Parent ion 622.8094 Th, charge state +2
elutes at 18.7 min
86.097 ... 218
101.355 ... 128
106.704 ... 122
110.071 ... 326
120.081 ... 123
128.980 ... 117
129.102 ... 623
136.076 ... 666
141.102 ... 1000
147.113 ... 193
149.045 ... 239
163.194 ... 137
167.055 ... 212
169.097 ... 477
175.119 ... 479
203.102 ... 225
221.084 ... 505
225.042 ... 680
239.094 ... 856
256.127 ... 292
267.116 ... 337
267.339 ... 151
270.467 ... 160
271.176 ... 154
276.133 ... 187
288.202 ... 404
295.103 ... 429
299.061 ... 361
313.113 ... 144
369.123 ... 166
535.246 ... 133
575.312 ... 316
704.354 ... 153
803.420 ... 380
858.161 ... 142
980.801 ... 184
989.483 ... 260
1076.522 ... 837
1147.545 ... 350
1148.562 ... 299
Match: PASGEVEASELR
Estimated confidence: secure
Alternatives: none
Modifications: none | Formula: C51H85N15O21 | Calculated monoisotopic mass: 1243.6044 Da | Precursor error: -0.2 ppm | Precursor neutral mass: 1243.604 Da | Specificity: one end was not made by the enzyme | Order not shown by the fragments: G4-E5, A8-E10
Identified fragments:
mz,ion
175.119,y1
288.202,y2
575.312,y5
704.354,y6
803.420,y7
989.483,y9
1076.522,y10
1147.545,y11
169.097,b2
256.127,b3
271.176,y2-NH3
141.102,a2
86.097,L/I immonium

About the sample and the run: The sample was prepared from Canis lupus familiaris. Sample details: strain: MDCK; material: cells; genotype: FLAG-tagged ASK1 stable expression with tetracycline-inducible Scrib shRNA; extract: biotin switch, anti-FLAG immunoprecipitation of ASK1, trypsin digest. Digest: trypsin. The instrument was Q Exactive.